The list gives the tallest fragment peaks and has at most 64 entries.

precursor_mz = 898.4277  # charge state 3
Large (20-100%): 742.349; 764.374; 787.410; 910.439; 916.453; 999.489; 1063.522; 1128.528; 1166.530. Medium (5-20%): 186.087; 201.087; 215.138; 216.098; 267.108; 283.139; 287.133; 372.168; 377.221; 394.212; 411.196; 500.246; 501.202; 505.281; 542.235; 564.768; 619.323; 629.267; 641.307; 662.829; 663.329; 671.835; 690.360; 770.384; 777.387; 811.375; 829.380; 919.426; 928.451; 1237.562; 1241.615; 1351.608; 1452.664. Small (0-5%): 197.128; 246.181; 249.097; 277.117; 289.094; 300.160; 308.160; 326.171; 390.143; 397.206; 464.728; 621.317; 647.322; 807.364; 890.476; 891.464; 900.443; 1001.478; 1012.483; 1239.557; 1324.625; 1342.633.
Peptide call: AYHEQLSVAEITNACFEPANQMVK
Reliability: 99%
PTMs: none; Chemical formula: C117H181N31O38S2; Calculated monoisotopic mass: 2692.2625 Da; Precursor mass error: -0.5 ppm; Explained intensity: 90%; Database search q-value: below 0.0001; Measured neutral mass: 2692.261 Da; Residues the ladder does not order: A1-H3, E4-Q5, V23-K24
Fragment annotation: y2 at 246.181 | y3 at 377.221 | y4 at 505.281 | y5 at 619.323 | y6 at 690.360 | y7 at 787.410 | y7++ at 394.212 | y8 at 916.453 | y9 at 1063.522 | y10 at 1166.530 | y11 at 1237.562 | y12 at 1351.608 | y13 at 1452.664 | b3 at 372.168 | b5 at 629.267 | b6 at 742.349 | b7 at 829.380 | b8 at 928.451 | b8++ at 464.728 | b9 at 999.489 | b9++ at 500.246 | b10 at 1128.528 | b10++ at 564.768 | b11 at 1241.615 | b11++ at 621.317 | b12++ at 671.835 | b14++ at 764.374 | y7-NH3 at 770.384 | b7-H2O at 811.375 | b8-H2O at 910.439 | b12-H2O++ at 662.829 | b15-NH3++ at 807.364 | int NA at 186.087 | int IT-H2O at 197.128 | int AE at 201.087 | int IT at 215.138 | int TN at 216.098 | int HE-H2O at 249.097 | int HE at 267.108 | int FE at 277.117 | int PAN at 283.139 | int TNA at 287.133 | int NAC at 289.094 | int TNAC at 390.143 | int PANQ at 411.196 | int PANQM at 542.235 | int PANQMV at 641.307 | b12-H2O++ 13C at 663.329

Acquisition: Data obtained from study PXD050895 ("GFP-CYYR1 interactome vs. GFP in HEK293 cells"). The sample was obtained from Homo sapiens. Sample conditions: strain: HEK293; material: cell lysate; extract: GFP-Trap affinity pull-down. Peptides were produced with trypsin as the protease. Instrument = Q Exactive HF-X; fragmentation = HCD.